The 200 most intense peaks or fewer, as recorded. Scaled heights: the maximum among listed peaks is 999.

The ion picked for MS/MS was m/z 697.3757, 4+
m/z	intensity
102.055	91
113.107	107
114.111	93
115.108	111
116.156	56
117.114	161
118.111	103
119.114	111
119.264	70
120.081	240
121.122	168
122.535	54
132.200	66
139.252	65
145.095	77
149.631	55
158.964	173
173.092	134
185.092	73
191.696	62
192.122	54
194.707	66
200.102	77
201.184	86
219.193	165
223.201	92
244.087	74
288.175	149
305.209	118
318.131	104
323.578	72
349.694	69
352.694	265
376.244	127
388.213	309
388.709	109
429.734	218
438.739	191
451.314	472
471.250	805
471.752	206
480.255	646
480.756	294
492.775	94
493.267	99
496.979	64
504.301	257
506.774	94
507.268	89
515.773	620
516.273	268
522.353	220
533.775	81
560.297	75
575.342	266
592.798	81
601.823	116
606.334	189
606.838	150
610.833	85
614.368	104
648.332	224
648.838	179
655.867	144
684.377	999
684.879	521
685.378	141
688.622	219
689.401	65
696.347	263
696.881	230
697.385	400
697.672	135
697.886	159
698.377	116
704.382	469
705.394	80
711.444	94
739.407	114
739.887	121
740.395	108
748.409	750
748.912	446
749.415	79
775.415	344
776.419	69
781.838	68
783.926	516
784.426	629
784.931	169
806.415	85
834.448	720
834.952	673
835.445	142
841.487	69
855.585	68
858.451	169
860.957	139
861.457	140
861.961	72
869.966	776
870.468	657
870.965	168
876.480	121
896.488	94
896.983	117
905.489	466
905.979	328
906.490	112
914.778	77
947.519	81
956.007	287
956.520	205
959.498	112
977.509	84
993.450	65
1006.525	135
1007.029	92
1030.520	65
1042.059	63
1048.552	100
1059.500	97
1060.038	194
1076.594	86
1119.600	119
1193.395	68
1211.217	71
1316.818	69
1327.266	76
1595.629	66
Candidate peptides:
1) (itraq8)-AQAEATTAATAQGVADREAFAK(itraq8), probability 0.99
Modified residues: an iTRAQ 8-plex tag on the N-terminus and an iTRAQ 8-plex tag on K22 | Theoretical neutral mass: 2785.4820 Da | Measured neutral mass: 2785.474 Da | Order taken from the database: A15-R17, E18-F20
Explained peaks: 102.055 = E immonium, 113.107 = reporter ion, 114.111 = reporter ion, 115.108 = reporter ion, 117.114 = reporter ion, 118.111 = reporter ion, 119.114 = reporter ion, 121.122 = reporter ion, 145.095 = AT-CO internal, 173.092 = AT internal, 200.102 = QA internal, 305.209 = intact tag, 376.244 = b1, 451.314 = y1, 504.301 = b2, 522.353 = y2, 575.342 = b3, 606.334 = y8++, 606.838 = y8++ isotope, 655.867 = y9++, 684.377 = y10++, 684.879 = y10++ isotope, 685.378 = y10++ 2nd isotope, 704.382 = b4, 705.394 = b4 isotope, 739.407 = y11-H2O++, 739.887 = y11-NH3++, 740.395 = y11-NH3++ isotope, 748.409 = y11++, 748.912 = y11++ isotope, 749.415 = y11++ 2nd isotope, 775.415 = b5, 776.419 = b5 isotope, 783.926 = y12++, 784.426 = y12++ isotope, 784.931 = y12++ 2nd isotope, 834.448 = y13++, 834.952 = y13++ isotope, 835.445 = y13++ 2nd isotope, 858.451 = b6-H2O, 860.957 = y14-H2O++, 861.457 = y14-H2O++ isotope, 861.961 = y14-H2O++ 2nd isotope, 869.966 = y14++, 870.468 = y14++ isotope, 870.965 = y14++ 2nd isotope, 876.480 = b6, 896.488 = y15-H2O++, 896.983 = y15-NH3++, 905.489 = y15++, 905.979 = y15++ isotope, 906.490 = y15++ 2nd isotope, 956.007 = y16++, 956.520 = y16++ isotope, 959.498 = b17++, 977.509 = b7, 1006.525 = y17++, 1007.029 = y17++ isotope, 1042.059 = y18++, 1048.552 = b8, 1119.600 = b9

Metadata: Biological source: Phaeodactylum tricornutum. Sample details: material: cells; fraction: fraction 2. For these measurements the instrument was LTQ Orbitrap Velos.